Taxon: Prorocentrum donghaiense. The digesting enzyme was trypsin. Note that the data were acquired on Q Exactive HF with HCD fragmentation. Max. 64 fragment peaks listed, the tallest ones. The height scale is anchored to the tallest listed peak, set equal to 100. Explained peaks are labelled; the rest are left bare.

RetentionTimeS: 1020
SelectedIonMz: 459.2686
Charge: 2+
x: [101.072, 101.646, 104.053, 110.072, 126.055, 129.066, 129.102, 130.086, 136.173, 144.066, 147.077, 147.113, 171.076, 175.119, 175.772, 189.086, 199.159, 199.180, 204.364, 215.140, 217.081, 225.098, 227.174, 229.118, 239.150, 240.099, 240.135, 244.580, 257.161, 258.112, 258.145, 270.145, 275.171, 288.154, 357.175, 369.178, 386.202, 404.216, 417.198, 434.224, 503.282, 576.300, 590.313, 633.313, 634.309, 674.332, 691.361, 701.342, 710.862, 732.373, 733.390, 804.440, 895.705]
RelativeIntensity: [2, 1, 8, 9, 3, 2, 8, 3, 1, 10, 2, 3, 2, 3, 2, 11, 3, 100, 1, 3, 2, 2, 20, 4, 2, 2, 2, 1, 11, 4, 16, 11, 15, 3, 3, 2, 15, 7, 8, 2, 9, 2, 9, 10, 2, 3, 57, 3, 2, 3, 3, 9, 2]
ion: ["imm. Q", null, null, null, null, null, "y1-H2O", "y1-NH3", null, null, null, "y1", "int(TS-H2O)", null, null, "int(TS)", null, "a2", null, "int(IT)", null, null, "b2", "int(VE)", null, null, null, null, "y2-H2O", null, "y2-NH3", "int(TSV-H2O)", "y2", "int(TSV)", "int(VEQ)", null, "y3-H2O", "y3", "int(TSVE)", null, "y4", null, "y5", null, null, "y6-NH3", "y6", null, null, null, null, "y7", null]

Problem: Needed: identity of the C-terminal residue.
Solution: Lysine (K)

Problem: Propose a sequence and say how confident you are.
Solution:
  IITSVEQK, 0.99